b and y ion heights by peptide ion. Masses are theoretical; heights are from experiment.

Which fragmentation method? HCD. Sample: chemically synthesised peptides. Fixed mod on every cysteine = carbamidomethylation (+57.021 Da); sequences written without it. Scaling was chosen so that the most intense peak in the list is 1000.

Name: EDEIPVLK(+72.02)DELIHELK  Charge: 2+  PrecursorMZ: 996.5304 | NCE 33
(147.113,159) y1
(245.077,847) b2
(260.197,150) y2
(374.119,1000) b3
(389.239,95) y3
(487.203,70) b4
(526.298,563) y4
(639.382,287) y5
(655.372,67) y10^2+
(683.325,50) b6
(704.906,70) y11^2+
(752.466,122) y6
(753.432,213) y12^2+
(881.509,195) y7
(996.525,400) b8
(996.536,400) y8
(1196.652,333) y9
(1240.594,107) b10
(1309.736,457) y10
(1408.805,136) y11
(1505.857,984) y12

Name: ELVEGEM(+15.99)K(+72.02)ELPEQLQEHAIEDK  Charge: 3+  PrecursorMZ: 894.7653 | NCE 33
(147.113,244) y1
(243.134,905) b2
(262.140,435) y2
(342.202,181) b3
(356.685,42) y6^2+
(391.182,185) y3
(471.245,70) b4
(504.266,201) y4
(575.304,248) y5
(605.807,44) y10^2+
(712.362,254) y6
(718.854,733) y12^2+
(775.396,162) y13^2+
(841.405,258) y7
(939.976,131) y15^2+
(969.464,159) y8
(1004.461,69) b8
(1082.548,205) y9
(1106.526,113) y18^2+
(1133.503,78) b9
(1210.606,143) y10
(1339.649,73) y11
(1436.702,1000) y12
(1549.786,142) y13
(1678.828,54) y14

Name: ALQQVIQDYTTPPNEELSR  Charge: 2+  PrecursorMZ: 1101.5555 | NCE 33
(175.119,89) y1
(185.128,58) b2
(262.151,39) y2
(313.187,155) b3
(375.235,63) y3
(441.246,155) b4
(504.278,70) y4
(540.314,218) b5
(633.320,30) y5
(653.398,59) b6
(781.457,15) b7
(844.416,75) y7
(881.436,24) y15^2+
(896.484,31) b8
(941.469,1000) y8
(1042.516,180) y9
(1143.564,201) y10
(1306.627,247) y11
(1421.654,165) y12
(1549.713,212) y13
(1662.797,220) y14
(1761.865,37) y15

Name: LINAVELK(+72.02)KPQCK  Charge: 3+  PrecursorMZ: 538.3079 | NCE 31
(147.113,1000) y1
(227.175,273) b2
(266.631,30) y4^2+
(341.218,24) b3
(412.255,40) b4
(511.324,16) b5
(541.334,9) b9^2+
(551.800,59) y8^2+
(693.874,29) y11^2+
(860.466,14) y6
(1102.593,20) y8

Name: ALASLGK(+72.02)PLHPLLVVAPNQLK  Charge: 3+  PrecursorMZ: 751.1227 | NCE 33
(147.113,119) y1
(185.128,942) b2
(256.166,267) b3
(260.197,115) y2
(343.198,203) b4
(388.255,37) y3
(502.298,34) y4
(596.377,45) y11^2+
(599.351,576) y5
(664.906,138) y12^2+
(670.388,369) y6
(769.457,215) y7
(769.974,391) y14^2+
(868.525,176) y8
(870.033,79) y15^2+
(898.543,499) y16^2+
(955.085,145) y17^2+
(981.609,121) y9
(998.601,253) y18^2+
(1034.120,176) y19^2+
(1094.693,50) y10
(1191.746,1000) y11
(1328.805,133) y12
(1441.889,35) y13
(1538.942,188) y14

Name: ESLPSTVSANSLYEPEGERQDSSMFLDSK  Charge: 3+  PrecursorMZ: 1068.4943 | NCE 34
(147.113,351) y1
(217.082,556) b2
(234.145,1000) y2
(349.172,294) y3
(609.324,349) y5
(615.298,394) b6
(863.391,623) y15^2+
(914.429,461) y8
(1009.444,388) y17^2+
(1109.502,803) y19^2+
(1245.558,450) y22^2+
(1437.659,640) y26^2+
(1725.775,369) y15

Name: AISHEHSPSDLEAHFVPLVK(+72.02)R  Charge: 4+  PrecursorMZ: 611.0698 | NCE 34
(175.119,64) y1
(185.128,70) b2
(338.164,45) b6^2+
(342.724,115) y5^2+
(375.235,30) y2
(381.680,56) b7^2+
(409.219,13) b4
(430.206,10) b8^2+
(435.202,10) b12^3+
(474.303,83) y3
(504.567,75) b14^3+
(531.236,71) b10^2+
(534.322,51) y8^2+
(538.262,56) b5
(553.590,18) b15^3+
(560.642,20) y14^3+
(569.840,26) y9^2+
(587.388,68) y4
(587.778,35) b11^2+
(652.299,118) b12^2+
(675.321,63) b6
(684.440,1000) y5
(687.818,120) b13^2+
(690.904,31) y11^2+
(748.417,14) y12^2+
(753.050,42) y19^3+
(756.347,70) b14^2+
(762.353,91) b7
(783.509,245) y6
(791.933,51) y13^2+
(829.882,15) b15^2+
(840.459,108) y14^2+
(879.416,12) b16^2+
(883.975,40) y15^2+
(930.577,247) y7
(952.505,36) y16^2+
(1017.026,16) y17^2+
(1061.465,21) b10
(1067.636,64) y8
(1138.673,33) y9
(1267.716,21) y10
(1303.591,20) b12
(1374.628,53) b13
(1380.800,9) y11

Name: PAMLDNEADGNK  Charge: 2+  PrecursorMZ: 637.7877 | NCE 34
(147.113,206) y1
(169.097,1000) b2
(261.156,80) y2
(300.138,416) b3
(318.177,321) y3
(413.222,41) b4
(433.204,177) y4
(488.223,24) y9^2+
(504.241,184) y5
(528.249,89) b5
(633.284,97) y6
(747.327,252) y7
(771.334,36) b7
(842.371,11) b8
(862.354,510) y8
(957.398,42) b9
(975.438,466) y9
(1106.478,484) y10
(1177.515,416) y11

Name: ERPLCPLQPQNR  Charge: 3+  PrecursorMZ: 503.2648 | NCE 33
(175.119,67) y1
(248.648,3) b4^2+
(257.640,103) y4^2+
(286.151,44) b2
(289.162,38) y2
(328.663,137) b5^2+
(377.189,119) b6^2+
(383.204,9) b3
(417.220,59) y3
(426.738,13) y7^2+
(433.731,18) b7^2+
(496.288,123) b4
(497.761,8) b8^2+
(514.273,1000) y4
(610.316,3) b10^2+
(642.332,329) y5
(656.318,526) b5
(753.371,8) b6
(755.416,48) y6
(852.469,112) y7
(866.455,145) b7
(994.514,35) b8
(1012.499,4) y8

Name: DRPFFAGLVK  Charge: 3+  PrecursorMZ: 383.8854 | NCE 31
(136.571,4) b2^2+
(147.113,357) y1
(180.136,16) y3^2+
(208.647,7) y4^2+
(244.166,56) y5^2+
(246.181,317) y2
(258.632,6) b4^2+
(272.135,138) b2
(317.700,11) y6^2+
(332.166,20) b5^2+
(359.265,81) y3
(367.685,43) b6^2+
(369.188,67) b3
(396.195,9) b7^2+
(416.287,805) y4
(439.760,9) y8^2+
(452.737,8) b8^2+
(487.324,744) y5
(502.272,5) b9^2+
(516.257,1000) b4
(634.392,103) y6
(663.325,527) b5
(734.362,33) b6
(781.461,6) y7
(791.383,42) b7
(904.468,8) b8